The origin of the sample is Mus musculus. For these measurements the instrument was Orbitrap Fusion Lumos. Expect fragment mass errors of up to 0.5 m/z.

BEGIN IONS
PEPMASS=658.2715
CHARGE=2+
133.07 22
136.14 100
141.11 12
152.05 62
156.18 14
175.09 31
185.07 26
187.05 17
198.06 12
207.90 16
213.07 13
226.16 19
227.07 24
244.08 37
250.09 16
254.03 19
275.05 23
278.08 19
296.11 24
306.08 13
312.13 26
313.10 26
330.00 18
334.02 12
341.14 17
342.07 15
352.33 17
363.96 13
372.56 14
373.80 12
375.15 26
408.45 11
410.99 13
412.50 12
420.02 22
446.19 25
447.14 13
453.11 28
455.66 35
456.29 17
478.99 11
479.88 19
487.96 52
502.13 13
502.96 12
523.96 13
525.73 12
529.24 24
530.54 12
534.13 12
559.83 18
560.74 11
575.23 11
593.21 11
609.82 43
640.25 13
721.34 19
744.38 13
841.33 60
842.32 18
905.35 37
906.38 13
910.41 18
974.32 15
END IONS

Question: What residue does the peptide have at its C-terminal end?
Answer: It is arginine (R).

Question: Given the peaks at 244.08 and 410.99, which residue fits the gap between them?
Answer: Spacing 166.91 -> serine (S) with phosphorylation, residue mass 167.00.

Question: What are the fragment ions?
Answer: y1 = 175.09, y3 = 375.15, y4 = 446.19, y5 = 593.21, y6 = 721.34, y8 = 905.35, b2 = 244.08, b3 = 410.99, y5-18 = 575.23, y9-98 = 974.32, y9-98^2 = 487.96, b2-17 = 227.07, y8 iso1 = 906.38

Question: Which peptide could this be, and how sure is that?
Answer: DQS[+79.9663]PSQM[+15.9949]ASLR (0.99)

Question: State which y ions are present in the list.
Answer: y1, y3, y4, y5, y6 and y8.

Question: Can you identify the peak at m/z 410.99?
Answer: That's b3 at m/z 410.99, in other words the first 3 residues (DQS), charge 1+.